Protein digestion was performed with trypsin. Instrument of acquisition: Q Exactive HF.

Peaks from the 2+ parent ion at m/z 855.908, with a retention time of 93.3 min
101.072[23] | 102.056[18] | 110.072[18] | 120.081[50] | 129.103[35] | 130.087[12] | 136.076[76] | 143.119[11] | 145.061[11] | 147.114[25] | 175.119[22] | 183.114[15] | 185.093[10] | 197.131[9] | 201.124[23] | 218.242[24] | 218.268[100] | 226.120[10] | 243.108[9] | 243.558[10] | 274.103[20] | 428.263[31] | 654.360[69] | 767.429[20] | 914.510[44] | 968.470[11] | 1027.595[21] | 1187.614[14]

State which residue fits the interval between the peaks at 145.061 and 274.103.
The spacing comes out at 129.042. That corresponds to glutamate (E), residue mass 129.043.

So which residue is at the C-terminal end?
The residue is arginine (R).

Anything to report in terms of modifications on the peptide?
Reportable modification: yes; carbamidomethylation on C6.

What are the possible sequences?
SGEYSC(cam)IFLPEPVGR
Probability: 90%
Next best: n/a

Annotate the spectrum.
* 102.06 = immonium E
* 120.08 = immonium F
* 136.08 = immonium Y
* 145.06 = b2
* 175.12 = y1
* 274.10 = b3
* 428.26 = y4
* 654.36 = y6
* 914.51 = y8
* 1027.60 = y9
* 1187.61 = y10

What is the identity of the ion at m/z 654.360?
Peak m/z 654.360 -> y6: the last 6 residues (PEPVGR), charge 1+.

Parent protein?
Basigin (Bsg, P18572), residues 198 to 212.

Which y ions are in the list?
y1, y4, y6, y8, y9 and y10.

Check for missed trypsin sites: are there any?
There are none.